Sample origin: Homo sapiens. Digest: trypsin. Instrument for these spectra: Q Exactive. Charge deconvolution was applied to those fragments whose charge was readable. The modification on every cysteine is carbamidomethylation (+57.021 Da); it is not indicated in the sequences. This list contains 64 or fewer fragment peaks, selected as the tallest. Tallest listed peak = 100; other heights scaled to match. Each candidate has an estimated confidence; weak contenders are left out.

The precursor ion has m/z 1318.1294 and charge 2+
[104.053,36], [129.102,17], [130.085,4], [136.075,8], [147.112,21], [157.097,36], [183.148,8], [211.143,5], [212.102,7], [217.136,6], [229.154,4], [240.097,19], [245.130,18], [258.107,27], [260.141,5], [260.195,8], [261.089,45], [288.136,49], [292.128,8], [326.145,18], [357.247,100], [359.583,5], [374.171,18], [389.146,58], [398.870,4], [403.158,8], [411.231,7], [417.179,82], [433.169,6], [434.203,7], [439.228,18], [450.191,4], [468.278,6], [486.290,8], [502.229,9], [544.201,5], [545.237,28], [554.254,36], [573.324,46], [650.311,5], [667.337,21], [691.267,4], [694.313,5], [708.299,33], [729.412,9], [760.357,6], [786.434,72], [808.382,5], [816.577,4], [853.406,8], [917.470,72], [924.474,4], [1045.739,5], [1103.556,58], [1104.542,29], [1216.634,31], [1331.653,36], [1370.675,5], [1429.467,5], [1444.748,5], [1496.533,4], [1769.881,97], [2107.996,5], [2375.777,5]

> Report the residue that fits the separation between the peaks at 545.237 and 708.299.
A difference of 163.062 is observed; it matches tyrosine (Y), residue mass 163.063.

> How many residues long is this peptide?
Residue count: 23.

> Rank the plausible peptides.
(+43.01)-LMEQYGTPNNIDIWMGGVSEPLK 90%

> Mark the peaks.
104.053 [imm. M], 129.102 [a1], 130.085 [y1-NH3], 136.075 [imm. Y], 147.112 [y1], 157.097 [b1], 183.148 [internal-PL-CO], 211.143 [internal-PL], 212.102 [internal-PN], 240.097 [internal-EQ-H2O], 258.107 [internal-EQ], 260.141 [a2], 260.195 [y2], 261.089 [internal-ME], 288.136 [b2], 292.128 [internal-QY], 326.145 [internal-PNN], 357.247 [y3], 389.146 [internal-MEQ], 417.179 [b3], 439.228 [internal-PNNI], 468.278 [y4-H2O], 486.290 [y4], 545.237 [b4], 554.254 [internal-PNNID], 573.324 [y5], 667.337 [internal-PNNIDI], 691.267 [b5-NH3], 708.299 [b5], 729.412 [y7], 786.434 [y8], 917.470 [y9], 1103.556 [y10], 1216.634 [y11], 1331.653 [y12], 1444.748 [y13], 1769.881 [y16]

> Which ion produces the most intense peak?
That's y3 at m/z 357.247, in other words the last 3 residues (PLK), charge 1+.

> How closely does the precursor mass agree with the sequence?
The calculated m/z is 1318.1302, so the error is -0.6 ppm.

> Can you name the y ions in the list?
y1, y2, y3, y4, y5, y7, y8, y9, y10, y11, y12, y13 and y16.

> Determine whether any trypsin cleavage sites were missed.
Missed sites: 0.